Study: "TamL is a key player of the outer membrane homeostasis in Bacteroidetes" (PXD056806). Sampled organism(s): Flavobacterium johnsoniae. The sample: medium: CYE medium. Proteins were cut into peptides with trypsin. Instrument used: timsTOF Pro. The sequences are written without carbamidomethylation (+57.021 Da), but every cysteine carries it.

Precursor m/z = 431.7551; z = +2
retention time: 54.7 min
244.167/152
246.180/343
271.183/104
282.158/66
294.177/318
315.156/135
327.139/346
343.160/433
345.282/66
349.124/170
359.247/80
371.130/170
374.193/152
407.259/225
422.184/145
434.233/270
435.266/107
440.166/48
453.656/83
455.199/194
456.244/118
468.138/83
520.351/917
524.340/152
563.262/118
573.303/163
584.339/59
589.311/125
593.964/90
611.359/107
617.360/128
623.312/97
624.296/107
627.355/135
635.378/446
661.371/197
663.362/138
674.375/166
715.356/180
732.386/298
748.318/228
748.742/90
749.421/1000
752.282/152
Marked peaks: {"294.177": "y2", "343.160": "b3", "407.259": "y3", "456.244": "b4", "520.351": "y4", "617.360": "y5-H2O", "635.378": "y5", "732.386": "y6-NH3", "749.421": "y6"}
Ranked matches: {"INDILFK": "very strong, 99%"}
Modified residues: none
Molecular formula: C41H67N9O11
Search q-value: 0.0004
Organism: Flavobacterium johnsoniae
Precursor neutral mass: 861.496 Da
Residues the ladder does not order: F6-K7